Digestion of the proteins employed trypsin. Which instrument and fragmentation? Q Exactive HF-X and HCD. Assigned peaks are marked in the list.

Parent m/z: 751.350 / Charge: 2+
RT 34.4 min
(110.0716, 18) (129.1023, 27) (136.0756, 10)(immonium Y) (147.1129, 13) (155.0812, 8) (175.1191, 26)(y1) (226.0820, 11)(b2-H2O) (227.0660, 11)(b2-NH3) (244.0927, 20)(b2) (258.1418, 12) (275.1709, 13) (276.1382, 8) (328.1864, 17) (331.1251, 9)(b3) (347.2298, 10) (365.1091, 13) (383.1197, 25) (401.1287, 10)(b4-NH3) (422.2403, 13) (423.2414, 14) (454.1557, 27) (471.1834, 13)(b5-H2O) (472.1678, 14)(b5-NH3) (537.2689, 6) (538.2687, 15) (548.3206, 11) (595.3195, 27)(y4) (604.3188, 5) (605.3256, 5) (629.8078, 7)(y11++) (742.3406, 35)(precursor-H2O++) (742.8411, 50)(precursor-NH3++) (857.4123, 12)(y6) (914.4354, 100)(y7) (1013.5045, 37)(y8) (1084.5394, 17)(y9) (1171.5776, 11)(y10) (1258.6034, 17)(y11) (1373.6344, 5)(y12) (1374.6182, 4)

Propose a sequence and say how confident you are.
QDSSAVGFDYKER
Confidence: 99%
Other possibilities: none

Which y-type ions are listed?
y1, y4, y6, y7, y8, y9, y10, y11 and y12.